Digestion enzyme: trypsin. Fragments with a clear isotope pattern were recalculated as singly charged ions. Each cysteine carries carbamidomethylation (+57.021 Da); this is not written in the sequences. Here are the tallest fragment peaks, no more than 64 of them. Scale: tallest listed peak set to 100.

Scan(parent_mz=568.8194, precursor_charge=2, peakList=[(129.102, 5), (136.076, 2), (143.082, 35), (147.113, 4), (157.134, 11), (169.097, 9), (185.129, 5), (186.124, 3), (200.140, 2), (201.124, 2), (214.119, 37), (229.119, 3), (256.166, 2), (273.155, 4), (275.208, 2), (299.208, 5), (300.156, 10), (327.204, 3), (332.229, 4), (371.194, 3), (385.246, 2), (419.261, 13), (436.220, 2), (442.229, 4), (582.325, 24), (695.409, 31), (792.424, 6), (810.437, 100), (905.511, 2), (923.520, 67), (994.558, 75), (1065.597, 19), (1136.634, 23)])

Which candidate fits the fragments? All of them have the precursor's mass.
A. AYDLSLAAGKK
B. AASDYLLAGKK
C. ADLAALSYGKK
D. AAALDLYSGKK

Which one? D, AAALDLYSGKK.

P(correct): 99%
Peak labels: 147.113 is y1; 275.208 is y2; 332.229 is y3; 419.261 is y4; 582.325 is y5; 695.409 is y6; 810.437 is y7; 923.520 is y8; 994.558 is y9; 1065.597 is y10; 143.082 is b2; 214.119 is b3; 327.204 is b4; 442.229 is b5; 129.102 is y1-H2O; 792.424 is y7-H2O; 905.511 is y8-H2O; 186.124 is a3; 299.208 is a4; 1136.634 is prec; 157.134 is internal-AL-CO; 185.129 is internal-AL; 201.124 is internal-LD-CO; 229.119 is internal-LD; 256.166 is internal-AAL; 273.155 is internal-SGK; 300.156 is internal-ALD; 371.194 is internal-AALD; 436.220 is internal-YSGK; 136.076 is imm. Y